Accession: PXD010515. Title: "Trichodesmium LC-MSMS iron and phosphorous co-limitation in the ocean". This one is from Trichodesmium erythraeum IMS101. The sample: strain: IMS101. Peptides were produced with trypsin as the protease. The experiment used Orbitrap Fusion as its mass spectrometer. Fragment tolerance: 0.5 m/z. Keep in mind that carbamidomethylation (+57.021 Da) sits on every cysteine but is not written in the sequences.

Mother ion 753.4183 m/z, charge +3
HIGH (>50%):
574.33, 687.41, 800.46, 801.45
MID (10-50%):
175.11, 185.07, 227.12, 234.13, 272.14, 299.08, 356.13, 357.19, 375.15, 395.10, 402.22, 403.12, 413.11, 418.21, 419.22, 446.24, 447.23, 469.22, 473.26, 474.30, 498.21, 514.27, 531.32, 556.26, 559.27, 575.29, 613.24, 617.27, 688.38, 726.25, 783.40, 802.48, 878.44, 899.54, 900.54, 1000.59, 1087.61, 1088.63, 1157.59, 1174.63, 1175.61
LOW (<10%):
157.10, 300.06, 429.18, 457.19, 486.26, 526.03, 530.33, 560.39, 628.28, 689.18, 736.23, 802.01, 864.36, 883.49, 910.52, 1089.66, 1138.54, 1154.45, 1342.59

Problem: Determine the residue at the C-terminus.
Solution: Arginine, written R.

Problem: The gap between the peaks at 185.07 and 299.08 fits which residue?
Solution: Measured gap 114.01 versus residue mass 114.04: a match to asparagine (N).

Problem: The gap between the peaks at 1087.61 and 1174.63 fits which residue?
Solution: Gap 87.02: serine (S), residue mass 87.03.

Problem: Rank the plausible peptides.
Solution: ALNFIGPEEISSTVILTALNR 0.99

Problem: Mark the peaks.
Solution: a2 or y1-18 = 157.10 | y1 = 175.11 | b2 = 185.07 | y2-17 = 272.14 | b3 = 299.08 | y3 = 402.22 | a4 = 418.21 | b4-17 = 429.18 | b4 = 446.24 | b4 M+1 = 447.23 | y4 = 473.26 | a5 = 531.32 | y5-18 = 556.26 | b5 = 559.27 | y5 = 574.33 | y5 M+1 = 575.29 | y6 = 687.41 | y7-17 = 783.40 | y7 = 800.46 | y7 M+1 = 801.45 | y8 = 899.54 | y8 M+1 = 900.54 | y9 = 1000.59 | y10 = 1087.61 | y10 M+1 = 1088.63 | y11-17 = 1157.59 | y11 = 1174.63 | y11 M+1 = 1175.61

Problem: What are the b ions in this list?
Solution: b2, b3, b4 and b5.

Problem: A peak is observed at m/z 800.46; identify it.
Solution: m/z 800.46 is identified as y7, representing the last 7 residues (ILTALNR), charge 1+.

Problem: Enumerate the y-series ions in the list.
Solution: y1, y3, y4, y5, y6, y7, y8, y9, y10 and y11.

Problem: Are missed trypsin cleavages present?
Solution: Count: 0.